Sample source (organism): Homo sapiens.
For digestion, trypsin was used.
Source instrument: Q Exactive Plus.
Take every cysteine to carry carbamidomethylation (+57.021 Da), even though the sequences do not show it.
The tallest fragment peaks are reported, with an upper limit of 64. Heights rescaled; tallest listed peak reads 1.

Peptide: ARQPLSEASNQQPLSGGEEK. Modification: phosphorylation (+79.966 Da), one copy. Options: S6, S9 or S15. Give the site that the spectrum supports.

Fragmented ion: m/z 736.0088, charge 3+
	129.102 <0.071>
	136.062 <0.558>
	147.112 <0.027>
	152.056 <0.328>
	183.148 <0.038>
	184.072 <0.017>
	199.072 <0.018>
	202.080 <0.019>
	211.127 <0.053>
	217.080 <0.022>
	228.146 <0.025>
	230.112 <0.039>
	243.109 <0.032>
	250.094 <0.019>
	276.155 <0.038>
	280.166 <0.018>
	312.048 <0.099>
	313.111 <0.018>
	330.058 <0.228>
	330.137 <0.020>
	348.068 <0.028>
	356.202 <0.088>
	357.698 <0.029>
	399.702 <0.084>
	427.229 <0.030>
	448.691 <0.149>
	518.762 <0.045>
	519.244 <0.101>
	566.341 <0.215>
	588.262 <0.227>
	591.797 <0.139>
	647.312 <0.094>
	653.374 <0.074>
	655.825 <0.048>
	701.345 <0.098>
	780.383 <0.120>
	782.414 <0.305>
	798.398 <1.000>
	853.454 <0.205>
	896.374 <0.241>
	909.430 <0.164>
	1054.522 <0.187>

The observation of y8²⁺ at 448.691, b11²⁺ at 591.797 and y8 at 896.374 is consistent with S15 and inconsistent with S9. S15 accounts for b7 at 782.414, b8 at 853.454 and y8 at 896.374, which S6 cannot do. S15 bears the modification, and the peptide is ARQPLSEASNQQPLS[+79.9663]GGEEK.

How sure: 99%
Peak identities: y8-H3PO4 = 798.398; b7 = 782.414; y8 = 896.374; y6-H3PO4 = 588.262; b5 = 566.341; b8 = 853.454; b10 = 1054.522; y8²⁺ = 448.691; b11²⁺ = 591.797; y5 = 519.244; y7-H3PO4 = 701.345; b12-NH3²⁺ = 647.312; b3 = 356.202; y8-H3PO4²⁺ = 399.702; b6 = 653.374; y1-H2O = 129.102; b12²⁺ = 655.825; b10-H2O²⁺ = 518.762; y2 = 276.155; internal-NQ = 243.109; b8²⁺ = 427.229; y1 = 147.112; b2 = 228.146; internal-SE = 217.080; internal-SN = 202.080; internal-SE-H2O = 199.072; internal-SN-H2O = 184.072